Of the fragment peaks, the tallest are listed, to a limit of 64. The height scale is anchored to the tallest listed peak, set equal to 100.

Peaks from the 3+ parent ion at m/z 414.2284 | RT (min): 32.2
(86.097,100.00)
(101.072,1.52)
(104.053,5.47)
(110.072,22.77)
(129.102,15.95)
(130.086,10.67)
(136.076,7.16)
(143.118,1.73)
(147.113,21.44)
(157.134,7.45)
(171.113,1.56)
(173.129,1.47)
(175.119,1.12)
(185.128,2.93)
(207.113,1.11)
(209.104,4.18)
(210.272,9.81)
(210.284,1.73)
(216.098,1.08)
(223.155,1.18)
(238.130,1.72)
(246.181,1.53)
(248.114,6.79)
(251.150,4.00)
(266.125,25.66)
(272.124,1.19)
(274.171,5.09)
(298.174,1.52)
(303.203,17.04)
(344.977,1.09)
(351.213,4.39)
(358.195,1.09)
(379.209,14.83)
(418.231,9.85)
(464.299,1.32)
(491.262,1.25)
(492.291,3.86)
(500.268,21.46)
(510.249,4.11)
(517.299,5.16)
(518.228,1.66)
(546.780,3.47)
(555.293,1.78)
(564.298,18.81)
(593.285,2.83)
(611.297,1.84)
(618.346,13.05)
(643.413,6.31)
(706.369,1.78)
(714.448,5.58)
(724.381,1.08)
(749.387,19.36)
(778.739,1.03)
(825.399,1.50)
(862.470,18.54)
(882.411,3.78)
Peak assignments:
y1 +K: 147.113
y2 +V: 246.181
y3 +G: 303.203
y4 +D: 418.231
y5 +V: 517.299
y6 +T: 618.346
y7 +M: 749.387
y8 +L: 862.470
y9(2+) +H: 500.268
y11(2+) +GA: 564.298
b2 +LG: 171.113
b4 +AH: 379.209
b5 +L: 492.291
b7 +MT: 724.381
y1-18: 129.102
y1-17: 130.086
y9-18(2+): 491.262
y11-18(2+): 555.293
b7-18: 706.369
a2: 143.118
a4: 351.213
a5: 464.299
AH internal: 209.104
HL-28 internal: 223.155
HL internal: 251.150
GAH internal: 266.125
VDG internal: 272.124
Imm-L/I: 86.097
Imm-M: 104.053
Imm-H: 110.072
Candidate sequences:
1) LGAHLMTVDGVK (confident, 99%)
Elemental formula: C54H93N15O16S | Calculated mass: 1239.6645 Da | Mass error: -0.9 ppm | Matched intensity: 81% | Bond coverage: 11 of 11 | Organism: Synechocystis sp. | Measured neutral mass: 1239.663 Da

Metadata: Sample: Synechocystis sp. PCC 6803 substr. GT-I. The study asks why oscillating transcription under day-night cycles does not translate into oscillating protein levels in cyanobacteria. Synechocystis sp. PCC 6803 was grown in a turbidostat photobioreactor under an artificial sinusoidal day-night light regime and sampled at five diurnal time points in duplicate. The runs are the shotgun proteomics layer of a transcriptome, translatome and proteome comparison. Sample conditions: strain: PCC 6803 substrain GT-I; material: cells; medium: BG-11; setting: turbidostat photobioreactor, artificial day-night light regime, 7% CO2. Enzyme used for proteolysis: trypsin. Instrument used: Q Exactive HF. Fragmentation used: HCD.